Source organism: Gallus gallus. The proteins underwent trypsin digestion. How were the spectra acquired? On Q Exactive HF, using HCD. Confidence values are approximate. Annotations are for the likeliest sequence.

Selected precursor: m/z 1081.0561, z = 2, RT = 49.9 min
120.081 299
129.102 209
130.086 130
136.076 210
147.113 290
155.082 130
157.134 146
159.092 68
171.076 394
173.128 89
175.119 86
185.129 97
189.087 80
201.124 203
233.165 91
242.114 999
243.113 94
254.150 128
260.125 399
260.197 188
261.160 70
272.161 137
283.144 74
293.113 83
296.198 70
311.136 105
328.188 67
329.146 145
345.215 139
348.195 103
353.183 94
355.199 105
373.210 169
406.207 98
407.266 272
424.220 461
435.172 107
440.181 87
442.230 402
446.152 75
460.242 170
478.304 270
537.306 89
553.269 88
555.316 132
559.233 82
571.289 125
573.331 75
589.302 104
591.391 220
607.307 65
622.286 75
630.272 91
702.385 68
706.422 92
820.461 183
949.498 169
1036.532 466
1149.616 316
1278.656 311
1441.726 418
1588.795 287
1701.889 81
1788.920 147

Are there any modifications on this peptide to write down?
No, nothing to report.

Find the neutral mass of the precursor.
2160.098 Da, found by subtracting 1.00728 from the m/z and multiplying the difference by 2.

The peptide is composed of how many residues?
19 residues in total.

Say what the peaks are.
- y1, 147.113
- y2, 260.197
- y3, 407.266
- y4, 478.304
- y5, 591.391
- y6, 706.422
- y7, 820.461
- y8, 949.498
- y9, 1036.532
- y10, 1149.616
- y11, 1278.656
- y12, 1441.726
- y13, 1588.795
- y14, 1701.889
- y15, 1788.920
- b2, 189.087
- b3, 260.125
- b4, 373.210
- b5, 460.242
- b6, 573.331
- y1-H2O, 129.102
- y1-NH3, 130.086
- b2-H2O, 171.076
- b3-H2O, 242.114
- b4-H2O, 355.199
- b5-H2O, 442.230
- b6-H2O, 555.316
- b7-H2O, 702.385
- a4, 345.215
- internal-AI-CO, 157.134
- internal-IS-CO, 173.128
- internal-AI, 185.129
- internal-IS, 201.124
- internal-LF-CO, 233.165
- internal-AIS-H2O, 254.150
- internal-LF, 261.160
- internal-AIS, 272.161
- internal-YE, 293.113
- internal-SLF, 348.195
- internal-FYE, 440.181
- internal-SEND, 446.152
- internal-LFYE, 553.269
- F immonium, 120.081
- Y immonium, 136.076

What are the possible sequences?
STAISLFYELSENDLAFIK (high, 99%)

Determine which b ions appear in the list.
b2, b3, b4, b5 and b6.